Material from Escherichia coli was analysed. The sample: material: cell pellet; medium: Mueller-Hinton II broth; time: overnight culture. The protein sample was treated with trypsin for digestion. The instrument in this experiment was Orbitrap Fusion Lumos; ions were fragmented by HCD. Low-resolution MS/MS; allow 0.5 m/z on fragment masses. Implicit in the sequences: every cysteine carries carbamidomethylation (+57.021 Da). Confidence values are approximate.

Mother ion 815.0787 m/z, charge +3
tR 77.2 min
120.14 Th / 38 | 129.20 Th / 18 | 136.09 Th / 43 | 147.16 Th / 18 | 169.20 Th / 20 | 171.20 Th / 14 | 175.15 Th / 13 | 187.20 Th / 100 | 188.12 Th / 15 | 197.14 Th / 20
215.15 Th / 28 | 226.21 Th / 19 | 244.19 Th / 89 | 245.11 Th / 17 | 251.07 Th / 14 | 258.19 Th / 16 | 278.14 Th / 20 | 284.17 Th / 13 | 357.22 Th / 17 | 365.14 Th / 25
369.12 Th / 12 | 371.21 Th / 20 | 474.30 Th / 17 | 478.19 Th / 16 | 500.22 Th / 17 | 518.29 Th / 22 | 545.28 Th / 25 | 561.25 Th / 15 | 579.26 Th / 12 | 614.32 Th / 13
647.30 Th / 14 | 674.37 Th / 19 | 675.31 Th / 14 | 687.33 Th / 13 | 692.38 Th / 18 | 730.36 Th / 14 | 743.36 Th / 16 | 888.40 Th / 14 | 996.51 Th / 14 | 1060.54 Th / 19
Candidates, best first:
1) TISYNLPVYNAFGM[Oxidation]IEQEIPK (confidence 99%)
Modified residues: oxidation on M14 | Chemical formula: C112H171N25O34S | Calculated monoisotopic mass: 2442.2141 Da | Precursor error: +0.1 ppm | Intensity explained: 60% | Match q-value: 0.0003 | Protein match: Curved DNA-binding protein (cbpA, Q7AFV7) | Location: 138-158 | Organism: Escherichia coli | Residues the ladder does not order: T1-I2, S3-N5, P7-V8, Y9-F12, G13-I15, Q17-E18
Annotated peaks:
120.14 → imm F
129.20 → y1-18
136.09 → imm Y
147.16 → y1
187.20 → a2
197.14 → b2-18
215.15 → b2
226.21 → y2-18
244.19 → y2
284.17 → b3-18
357.22 → y3
561.25 → b5-18
579.26 → b5
614.32 → y5
674.37 → b6-18
692.38 → b6
743.36 → y6
888.40 → b8
1060.54 → y9